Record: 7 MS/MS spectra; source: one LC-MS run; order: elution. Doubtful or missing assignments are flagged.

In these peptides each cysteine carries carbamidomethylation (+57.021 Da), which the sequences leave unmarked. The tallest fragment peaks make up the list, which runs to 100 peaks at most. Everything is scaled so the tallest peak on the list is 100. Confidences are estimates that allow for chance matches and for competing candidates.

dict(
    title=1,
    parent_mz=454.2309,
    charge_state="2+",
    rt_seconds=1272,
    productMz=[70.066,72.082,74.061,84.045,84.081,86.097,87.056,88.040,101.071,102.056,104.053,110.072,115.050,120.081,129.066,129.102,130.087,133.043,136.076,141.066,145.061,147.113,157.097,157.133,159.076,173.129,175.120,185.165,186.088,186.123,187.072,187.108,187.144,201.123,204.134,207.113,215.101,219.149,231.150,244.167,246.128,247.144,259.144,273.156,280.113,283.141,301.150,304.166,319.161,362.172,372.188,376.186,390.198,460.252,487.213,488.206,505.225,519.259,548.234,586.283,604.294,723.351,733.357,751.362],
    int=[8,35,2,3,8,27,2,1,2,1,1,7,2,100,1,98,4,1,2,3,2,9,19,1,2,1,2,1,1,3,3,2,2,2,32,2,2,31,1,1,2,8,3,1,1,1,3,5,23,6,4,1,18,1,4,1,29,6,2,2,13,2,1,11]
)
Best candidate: GVFVDAN(deam)GK
ID confidence: near certain
Modified residues: deamidation on N7
Explained intensity: 83%
Backbone bonds with an ion: 7 of 8
What each peak is:
| m/z | ion |
|---|---|
| 147.113 | y1 |
| 204.134 | y2 |
| 319.161 | y3 |
| 390.198 | y4 |
| 505.225 | y5 |
| 604.294 | y6 |
| 751.362 | y7 |
| 376.186 | y7(2+) |
| 157.097 | b2 |
| 304.166 | b3 |
| 130.087 | y1-NH3 |
| 186.123 | y2-H2O |
| 187.108 | y2-NH3 |
| 301.150 | y3-H2O |
| 372.188 | y4-H2O |
| 487.213 | y5-H2O |
| 586.283 | y6-H2O |
| 733.357 | y7-H2O |
| 129.102 | a2 |
| 159.076 | int(DA-CO) |
| 187.072 | int(DA) |
| 215.101 | int(VD) |
| 219.149 | int(VF-CO) |
| 247.144 | int(VF) |
| 362.172 | int(FVD) |
| 72.082 | immonium V |
| 84.081 | immonium K-NH3 |
| 88.040 | immonium D |
| 120.081 | immonium F |

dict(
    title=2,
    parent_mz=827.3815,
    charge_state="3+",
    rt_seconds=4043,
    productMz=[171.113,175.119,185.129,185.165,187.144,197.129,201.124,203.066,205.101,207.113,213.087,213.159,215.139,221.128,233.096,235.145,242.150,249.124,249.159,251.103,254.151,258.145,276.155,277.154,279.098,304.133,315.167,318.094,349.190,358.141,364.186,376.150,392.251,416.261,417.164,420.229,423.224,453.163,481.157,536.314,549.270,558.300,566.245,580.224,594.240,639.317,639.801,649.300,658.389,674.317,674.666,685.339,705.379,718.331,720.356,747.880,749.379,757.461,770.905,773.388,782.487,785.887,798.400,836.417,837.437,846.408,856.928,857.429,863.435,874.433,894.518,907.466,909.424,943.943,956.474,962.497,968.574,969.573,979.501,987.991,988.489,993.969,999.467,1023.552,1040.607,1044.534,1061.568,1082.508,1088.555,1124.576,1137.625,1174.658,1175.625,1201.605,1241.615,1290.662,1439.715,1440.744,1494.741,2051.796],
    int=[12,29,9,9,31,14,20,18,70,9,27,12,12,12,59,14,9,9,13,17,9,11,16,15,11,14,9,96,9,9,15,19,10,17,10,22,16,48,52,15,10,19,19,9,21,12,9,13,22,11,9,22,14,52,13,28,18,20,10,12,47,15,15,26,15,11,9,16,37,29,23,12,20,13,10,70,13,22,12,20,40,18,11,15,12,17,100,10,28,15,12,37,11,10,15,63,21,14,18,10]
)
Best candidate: ETYVTAEDMGMDLEHVEILQR at M+1
ID confidence: very likely
Modified residues: none
Explained intensity: 11%
Backbone bonds with an ion: 9 of 20
What each peak is:
| m/z | ion |
|---|---|
| 175.119 | y1 |
| 416.261 | y3 |
| 658.389 | y5 |
| 757.461 | y6 |
| 894.518 | y7 |
| 1023.552 | y8 |
| 1439.715 | y12 |
| 720.356 | y12(2+) |
| 785.887 | y13(2+) |
| 993.969 | y17(2+) |
| 213.087 | b2-H2O |
| 376.150 | b3-H2O |

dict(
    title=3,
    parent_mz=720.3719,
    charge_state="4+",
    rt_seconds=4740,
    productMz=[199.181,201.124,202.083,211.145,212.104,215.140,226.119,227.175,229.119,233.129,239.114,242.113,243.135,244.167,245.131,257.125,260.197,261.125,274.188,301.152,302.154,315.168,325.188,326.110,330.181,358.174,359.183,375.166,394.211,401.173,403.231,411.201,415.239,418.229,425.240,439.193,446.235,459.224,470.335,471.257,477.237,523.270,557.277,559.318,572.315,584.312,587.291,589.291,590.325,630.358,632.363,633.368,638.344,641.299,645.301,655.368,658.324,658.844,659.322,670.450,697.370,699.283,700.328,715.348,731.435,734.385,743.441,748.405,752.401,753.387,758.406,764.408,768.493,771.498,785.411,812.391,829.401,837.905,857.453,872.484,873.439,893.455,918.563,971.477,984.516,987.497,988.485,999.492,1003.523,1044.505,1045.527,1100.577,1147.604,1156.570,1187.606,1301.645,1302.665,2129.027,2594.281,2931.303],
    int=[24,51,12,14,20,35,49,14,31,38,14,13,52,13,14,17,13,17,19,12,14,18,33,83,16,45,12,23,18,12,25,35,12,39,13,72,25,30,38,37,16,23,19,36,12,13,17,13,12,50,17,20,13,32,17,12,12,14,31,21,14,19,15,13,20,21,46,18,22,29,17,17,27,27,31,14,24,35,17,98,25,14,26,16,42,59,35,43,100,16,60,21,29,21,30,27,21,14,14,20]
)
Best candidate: NPDFLAGPTEQQTCQSAIFTSLPILK at M+2
ID confidence: very likely
Modified residues: only the fixed ones
Explained intensity: 10%
Backbone bonds with an ion: 10 of 25
What each peak is:
| m/z | ion |
|---|---|
| 260.197 | y2 |
| 470.335 | y4 |
| 670.450 | y6 |
| 771.498 | y7 |
| 918.563 | y8 |
| 212.104 | b2 |
| 587.291 | b5 |
| 658.324 | b6 |
| 715.348 | b7 |
| 812.391 | b8 |
| 641.299 | b6-NH3 |
| 659.322 | b6 iso1 |

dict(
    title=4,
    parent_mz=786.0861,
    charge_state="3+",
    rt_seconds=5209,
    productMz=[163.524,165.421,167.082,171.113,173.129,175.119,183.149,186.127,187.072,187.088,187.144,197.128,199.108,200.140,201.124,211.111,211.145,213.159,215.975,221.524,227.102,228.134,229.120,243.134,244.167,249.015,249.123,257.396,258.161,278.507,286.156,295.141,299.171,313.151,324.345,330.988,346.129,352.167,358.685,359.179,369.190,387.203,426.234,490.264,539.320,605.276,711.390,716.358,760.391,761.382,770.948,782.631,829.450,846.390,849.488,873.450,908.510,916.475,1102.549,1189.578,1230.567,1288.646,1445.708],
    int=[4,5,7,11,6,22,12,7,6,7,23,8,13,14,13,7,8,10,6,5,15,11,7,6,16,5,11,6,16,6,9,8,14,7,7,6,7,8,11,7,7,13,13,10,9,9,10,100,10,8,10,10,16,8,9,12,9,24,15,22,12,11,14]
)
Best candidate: WVTIPTNIIQSWSIPEISDR at M+1
ID confidence: very likely
Modified residues: none
Explained intensity: 41%
Backbone bonds with an ion: 9 of 19
What each peak is:
| m/z | ion |
|---|---|
| 175.119 | y1 |
| 490.264 | y4 |
| 716.358 | y6 |
| 358.685 | y6(2+) |
| 829.450 | y7 |
| 916.475 | y8 |
| 1102.549 | y9 |
| 1189.578 | y10 |
| 286.156 | b2 |
| 387.203 | b3 |
| 369.190 | b3-H2O |
| 258.161 | a2 |
| 295.141 | int(PTN-H2O) |
| 313.151 | int(PTN) |
| 426.234 | int(IPTN) |
| 539.320 | int(PTNII) |

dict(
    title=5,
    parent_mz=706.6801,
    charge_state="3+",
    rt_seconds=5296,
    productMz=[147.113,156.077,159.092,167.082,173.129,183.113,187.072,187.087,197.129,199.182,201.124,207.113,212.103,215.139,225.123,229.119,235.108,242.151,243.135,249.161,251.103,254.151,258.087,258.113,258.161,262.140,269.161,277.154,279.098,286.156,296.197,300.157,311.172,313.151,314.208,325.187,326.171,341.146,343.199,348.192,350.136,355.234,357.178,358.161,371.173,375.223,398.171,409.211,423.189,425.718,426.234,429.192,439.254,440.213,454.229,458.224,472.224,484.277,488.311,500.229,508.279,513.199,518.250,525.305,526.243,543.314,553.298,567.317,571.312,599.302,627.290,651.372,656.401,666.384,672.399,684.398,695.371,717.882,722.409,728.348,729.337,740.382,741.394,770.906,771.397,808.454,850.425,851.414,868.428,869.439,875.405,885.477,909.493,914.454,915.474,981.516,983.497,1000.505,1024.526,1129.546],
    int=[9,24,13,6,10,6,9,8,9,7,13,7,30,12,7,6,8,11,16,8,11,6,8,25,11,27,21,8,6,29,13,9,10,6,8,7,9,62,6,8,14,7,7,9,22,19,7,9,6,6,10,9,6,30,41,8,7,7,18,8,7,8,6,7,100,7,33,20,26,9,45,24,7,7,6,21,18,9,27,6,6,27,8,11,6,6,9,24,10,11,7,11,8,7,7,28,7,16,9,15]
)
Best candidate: VWMTVEELEDYAYLIDK at M+1
ID confidence: near certain
Modified residues: none
Explained intensity: 18%
Backbone bonds with an ion: 12 of 16
What each peak is:
| m/z | ion |
|---|---|
| 147.113 | y1 |
| 262.140 | y2 |
| 375.223 | y3 |
| 488.311 | y4 |
| 651.372 | y5 |
| 722.409 | y6 |
| 885.477 | y7 |
| 1000.505 | y8 |
| 1129.546 | y9 |
| 286.156 | b2 |
| 518.250 | b4 |
| 875.405 | b7 |
| 500.229 | b4-H2O |
| 599.302 | b5-H2O |
| 728.348 | b6-H2O |
| 258.161 | a2 |
| 159.092 | immonium W |

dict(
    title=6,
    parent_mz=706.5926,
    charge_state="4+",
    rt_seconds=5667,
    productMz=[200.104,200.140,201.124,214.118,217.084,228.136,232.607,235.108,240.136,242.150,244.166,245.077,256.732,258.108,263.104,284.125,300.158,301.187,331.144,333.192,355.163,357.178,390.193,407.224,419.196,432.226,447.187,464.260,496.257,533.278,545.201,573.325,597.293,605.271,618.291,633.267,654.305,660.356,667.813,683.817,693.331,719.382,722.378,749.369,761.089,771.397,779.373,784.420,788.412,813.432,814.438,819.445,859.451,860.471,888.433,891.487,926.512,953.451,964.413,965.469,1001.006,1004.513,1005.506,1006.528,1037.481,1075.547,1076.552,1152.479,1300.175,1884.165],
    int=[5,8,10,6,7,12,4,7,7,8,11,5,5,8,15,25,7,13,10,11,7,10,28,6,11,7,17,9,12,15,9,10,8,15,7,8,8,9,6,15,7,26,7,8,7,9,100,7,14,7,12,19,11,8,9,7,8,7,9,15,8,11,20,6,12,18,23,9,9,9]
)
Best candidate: GSINLEGLGEVNWDELMSVPADYWK at M+1
ID confidence: toss-up
What each peak is:
| m/z | ion |
|---|---|
| 333.192 | y2 |
| 496.257 | y3 |
| 779.373 | y6 |
| 390.193 | y6(2+) |
| 965.469 | y8 |
| 784.420 | b8 |
| 240.136 | b3-H2O |
| 355.163 | b4-NH3 |
| 597.293 | b6-NH3 |
| 654.305 | b7-NH3 |
| 953.451 | b10-NH3 |
| 228.136 | int(GLG) |
| 284.125 | int(PAD) |
| 300.158 | int(LEG) |
| 357.178 | int(NLE) |
| 447.187 | int(PADY) |
| 545.201 | int(NWDE) |
| 633.267 | int(PADYW) |

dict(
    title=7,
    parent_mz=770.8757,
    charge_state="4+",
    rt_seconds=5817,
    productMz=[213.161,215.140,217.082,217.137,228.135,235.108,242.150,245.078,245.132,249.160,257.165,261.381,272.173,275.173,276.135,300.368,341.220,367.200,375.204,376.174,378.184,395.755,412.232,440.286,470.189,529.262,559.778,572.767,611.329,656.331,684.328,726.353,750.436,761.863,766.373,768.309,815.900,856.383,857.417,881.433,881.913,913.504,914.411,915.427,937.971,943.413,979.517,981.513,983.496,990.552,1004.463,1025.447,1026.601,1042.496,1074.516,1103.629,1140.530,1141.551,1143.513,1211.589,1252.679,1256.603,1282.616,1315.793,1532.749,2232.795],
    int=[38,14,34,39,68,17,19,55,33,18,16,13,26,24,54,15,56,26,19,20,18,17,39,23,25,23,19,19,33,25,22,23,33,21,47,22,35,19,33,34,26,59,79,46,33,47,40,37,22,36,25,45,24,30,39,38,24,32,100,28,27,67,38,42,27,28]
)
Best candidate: LVCGVDETSLMLMVFQLTQGMDAQHQK at M+1
ID confidence: near certain
Modified residues: only the fixed ones
Explained intensity: 36%
Backbone bonds with an ion: 13 of 26
What each peak is:
| m/z | ion |
|---|---|
| 275.173 | y2 |
| 412.232 | y3 |
| 611.329 | y5 |
| 726.353 | y6 |
| 914.411 | y8 |
| 1143.513 | y10 |
| 1256.603 | y11 |
| 766.373 | y13(2+) |
| 815.900 | y14(2+) |
| 881.433 | y15(2+) |
| 937.971 | y16(2+) |
| 213.161 | b2 |
| 1074.516 | b10 |
| 1025.447 | y9-NH3 |
| 684.328 | y12-NH3(2+) |
| 856.383 | b8-H2O |
| 943.413 | b9-H2O |
| 375.204 | int(VFQ) |
| 376.174 | int(MLM) |
| 378.184 | int(MVF) |

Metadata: Digestion was done with trypsin. Fragment ions were generated by HCD.